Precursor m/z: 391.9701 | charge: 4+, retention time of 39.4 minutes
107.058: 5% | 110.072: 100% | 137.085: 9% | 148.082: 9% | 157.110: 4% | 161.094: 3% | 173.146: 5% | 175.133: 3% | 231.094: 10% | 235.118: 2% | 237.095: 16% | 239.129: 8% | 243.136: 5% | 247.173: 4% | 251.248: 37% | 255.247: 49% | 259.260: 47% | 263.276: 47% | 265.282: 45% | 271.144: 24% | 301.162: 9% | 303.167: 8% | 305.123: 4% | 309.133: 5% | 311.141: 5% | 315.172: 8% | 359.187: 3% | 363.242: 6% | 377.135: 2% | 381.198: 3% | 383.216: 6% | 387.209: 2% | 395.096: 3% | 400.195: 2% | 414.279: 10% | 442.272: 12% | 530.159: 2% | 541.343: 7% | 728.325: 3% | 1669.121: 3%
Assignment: (+304.21)-HVVQPGYPAHR
Confidence in the match: 0.85
Competing matches: anything else, probability 0.15
Modifications: a TMTpro tag on the N-terminus; Chemical formula: C65[13C]7H110N20[15N]2O17; Mass error: -5.2 ppm; Intensity explained: 28%; Bonds covered: 3 of 10; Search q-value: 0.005; Protein: Dephospho-CoA kinase domain-containing protein (Dcakd, G3HLM0); Position in protein: 37-47; Taxon: Cricetulus griseus
Peaks accounted for: 110.072 [imm. H] | 442.272 [b1] | 414.279 [a1] | 148.082 [y2-NH3(2+)] | 541.343 [b2] | 383.216 [y3] | 157.110 [y1-H2O]

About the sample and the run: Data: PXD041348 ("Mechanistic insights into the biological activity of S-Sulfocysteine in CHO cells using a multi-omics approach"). The sample was obtained from Cricetulus griseus. Experimental condition: run type: fraction series; strain: CHO-K1 GS; material: cells; extract: tryptic peptides, high pH reversed-phase fraction; fraction: fraction 3. Protease: trypsin. Measurements were performed with timsTOF Pro as the instrument.